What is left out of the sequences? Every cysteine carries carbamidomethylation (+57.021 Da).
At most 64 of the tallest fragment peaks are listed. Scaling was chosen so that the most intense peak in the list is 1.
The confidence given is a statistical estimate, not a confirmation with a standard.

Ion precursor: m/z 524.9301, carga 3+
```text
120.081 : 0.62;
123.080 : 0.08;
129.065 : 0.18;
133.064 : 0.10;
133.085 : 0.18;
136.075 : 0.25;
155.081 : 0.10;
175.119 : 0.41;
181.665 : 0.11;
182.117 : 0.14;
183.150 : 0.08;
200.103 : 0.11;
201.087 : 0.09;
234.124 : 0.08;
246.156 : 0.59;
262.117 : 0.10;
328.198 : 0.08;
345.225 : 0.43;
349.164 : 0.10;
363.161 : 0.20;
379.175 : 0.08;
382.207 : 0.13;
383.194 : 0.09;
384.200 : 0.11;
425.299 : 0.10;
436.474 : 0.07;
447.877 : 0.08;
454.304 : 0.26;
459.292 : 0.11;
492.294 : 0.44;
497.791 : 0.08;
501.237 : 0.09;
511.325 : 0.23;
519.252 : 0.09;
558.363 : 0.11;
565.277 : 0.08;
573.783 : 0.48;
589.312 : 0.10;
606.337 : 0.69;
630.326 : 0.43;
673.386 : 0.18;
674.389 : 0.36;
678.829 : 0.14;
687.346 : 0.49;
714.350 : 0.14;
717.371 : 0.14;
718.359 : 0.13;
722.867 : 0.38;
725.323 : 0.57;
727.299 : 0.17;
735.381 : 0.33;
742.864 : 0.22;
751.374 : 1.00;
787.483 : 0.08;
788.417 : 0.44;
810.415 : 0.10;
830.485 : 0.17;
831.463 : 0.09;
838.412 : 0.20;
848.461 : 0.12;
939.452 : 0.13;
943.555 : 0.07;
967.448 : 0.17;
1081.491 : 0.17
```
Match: AGANLFELENFVAR, carrying a sodium ion in place of a proton (+21.982 Da) at an undetermined site
Conf.: 90%
From protein: Bacterioferritin BfrB (bfrB, P9WNE5)
Organism: Mycobacterium tuberculosis
Fragment matches: y1 at 175.119 | y2 at 246.156 | y3 at 345.225 | y4 at 492.294 | y5 at 606.337 | y6 at 735.381 | y7 at 848.461 | y9 2+ at 573.783 | y10 2+ at 630.326 | y11 2+ at 687.346 | y12 2+ at 722.867 | y13 2+ at 751.374 | b2 at 129.065 | b3 at 200.103 | b7 at 725.323 | b8 at 838.412 | b9 at 967.448 | b10 at 1081.491 | y3-NH3 at 328.198 | y5-NH3 at 589.312 | y6-H2O at 717.371 | y6-NH3 at 718.359 | y11-NH3 2+ at 678.829 | y12-NH3 2+ at 714.350 | y13-NH3 2+ at 742.864 | a8 at 810.415 | a9 at 939.452 | parent-NH3 3+ at 519.252 | int. NF-CO at 234.124 | int. NF at 262.117 | imm. F at 120.081

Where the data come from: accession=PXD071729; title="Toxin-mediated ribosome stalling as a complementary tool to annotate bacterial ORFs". Sample origin: Mycobacterium tuberculosis H37Rv. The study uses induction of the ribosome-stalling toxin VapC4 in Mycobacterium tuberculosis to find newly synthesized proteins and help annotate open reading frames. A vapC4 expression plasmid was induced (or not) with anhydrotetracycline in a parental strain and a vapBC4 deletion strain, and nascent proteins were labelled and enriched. For digestion, trypsin was used. Acquired on Orbitrap Eclipse.